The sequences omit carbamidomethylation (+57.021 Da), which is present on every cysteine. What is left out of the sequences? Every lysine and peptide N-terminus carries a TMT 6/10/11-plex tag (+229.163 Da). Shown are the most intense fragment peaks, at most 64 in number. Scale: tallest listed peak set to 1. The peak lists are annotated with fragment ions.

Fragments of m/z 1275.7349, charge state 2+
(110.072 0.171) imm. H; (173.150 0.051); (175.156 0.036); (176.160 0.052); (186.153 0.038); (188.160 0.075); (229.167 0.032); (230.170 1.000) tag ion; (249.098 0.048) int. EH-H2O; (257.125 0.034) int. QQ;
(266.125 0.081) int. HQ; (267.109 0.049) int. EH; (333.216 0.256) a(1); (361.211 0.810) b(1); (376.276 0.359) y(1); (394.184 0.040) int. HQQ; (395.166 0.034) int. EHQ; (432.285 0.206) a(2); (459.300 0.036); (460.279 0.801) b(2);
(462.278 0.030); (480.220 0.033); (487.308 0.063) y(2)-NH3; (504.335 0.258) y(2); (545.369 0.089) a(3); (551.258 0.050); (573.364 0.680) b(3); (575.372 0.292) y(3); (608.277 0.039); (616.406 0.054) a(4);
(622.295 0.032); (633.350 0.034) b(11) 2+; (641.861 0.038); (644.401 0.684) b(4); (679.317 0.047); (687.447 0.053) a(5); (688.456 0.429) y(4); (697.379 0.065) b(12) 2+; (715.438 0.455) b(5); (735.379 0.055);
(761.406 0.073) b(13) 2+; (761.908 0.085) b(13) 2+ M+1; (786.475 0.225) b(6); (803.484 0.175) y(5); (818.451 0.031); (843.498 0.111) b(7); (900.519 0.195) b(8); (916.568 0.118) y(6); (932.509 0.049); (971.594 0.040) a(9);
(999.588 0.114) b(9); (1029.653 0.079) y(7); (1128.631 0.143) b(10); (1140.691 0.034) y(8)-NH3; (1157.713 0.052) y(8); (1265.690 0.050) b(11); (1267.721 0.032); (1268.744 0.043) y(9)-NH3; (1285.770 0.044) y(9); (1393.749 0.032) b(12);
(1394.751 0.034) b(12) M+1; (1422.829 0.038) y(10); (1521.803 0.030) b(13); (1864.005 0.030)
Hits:
1) MVLAAAGGVEHQQLLDLAQK: 99%
Modified residues: only the fixed ones
Molecular formula: C107[13C]8H194N28[15N]2O32S
Monoisotopic mass: 2549.4405 Da
Share of listed intensity explained: 92%
Cleavages seen: 19 of 19
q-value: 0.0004
Protein match: Cytochrome b-c1 complex subunit 1, mitochondrial (Uqcrc1, Q9CZ13)
Location: 229-248
Protein's organism: Mus musculus
Order taken from the database: none

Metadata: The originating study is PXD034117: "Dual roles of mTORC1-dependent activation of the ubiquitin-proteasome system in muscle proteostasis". Sample origin: Mus musculus. Sample details: material: skeletal muscle. Digestion protease: trypsin. The instrument used was Q Exactive HF.